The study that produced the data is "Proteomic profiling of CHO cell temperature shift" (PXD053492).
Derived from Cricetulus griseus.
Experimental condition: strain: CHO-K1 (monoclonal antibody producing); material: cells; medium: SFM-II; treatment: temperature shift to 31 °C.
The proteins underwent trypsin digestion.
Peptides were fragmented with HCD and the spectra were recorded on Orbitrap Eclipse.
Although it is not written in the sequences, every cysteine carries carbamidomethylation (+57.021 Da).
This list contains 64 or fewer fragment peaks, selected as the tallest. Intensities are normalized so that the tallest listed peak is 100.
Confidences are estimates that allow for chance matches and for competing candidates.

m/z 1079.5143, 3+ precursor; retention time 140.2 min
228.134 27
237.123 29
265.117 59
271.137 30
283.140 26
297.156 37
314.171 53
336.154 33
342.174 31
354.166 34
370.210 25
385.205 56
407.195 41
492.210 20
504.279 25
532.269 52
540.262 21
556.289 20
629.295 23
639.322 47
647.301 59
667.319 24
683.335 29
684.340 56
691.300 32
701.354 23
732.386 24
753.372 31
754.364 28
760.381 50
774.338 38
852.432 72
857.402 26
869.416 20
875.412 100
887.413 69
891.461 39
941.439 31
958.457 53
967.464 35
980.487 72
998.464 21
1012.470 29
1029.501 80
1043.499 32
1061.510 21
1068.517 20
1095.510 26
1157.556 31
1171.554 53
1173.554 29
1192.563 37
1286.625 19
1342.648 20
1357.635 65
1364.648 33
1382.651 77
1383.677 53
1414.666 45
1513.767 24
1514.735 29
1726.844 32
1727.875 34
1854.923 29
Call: ALEAFDLDPAQWGVNVQPYSGSPANLAAYTA (confidence 0.90)
Modifications: none | Precursor mass error: -7.8 ppm | Intensity explained: 49% | Bond coverage: 14 of 30 | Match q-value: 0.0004 | From protein: Serine hydroxymethyltransferase (Shmt2, G3HW36) | Organism: Cricetulus griseus | Neutral mass: 3235.521 Da | Specificity: one end was not made by the enzyme | Residues the ladder does not order: A1-E3, P9-A10, V14-V16, P18-S22, P23-A28, Y29-A31
Fragment ions: b8 at 875.412; y14 at 1382.651; b12 at 1357.635; b6 at 647.301; b4 at 385.205; b11 at 1171.554; b3 at 314.171; b5 at 532.269; b7 at 760.381; int. PAQWGV at 639.322; b13 at 1414.666; y4-H2O at 407.195; y9 at 891.461; int. PAQ at 297.156; y3 at 354.166; y3-H2O at 336.154; y14-H2O at 1364.648; b10 at 1043.499; b16 at 1726.844; int. NVQ at 342.174; int. GVN at 271.137; b17 at 1854.923; int. PAN at 283.140; b8-H2O at 857.402; a5 at 504.279; int. GVNV at 370.210; a7 at 732.386; b6-H2O at 629.295; int. PYSGS at 492.210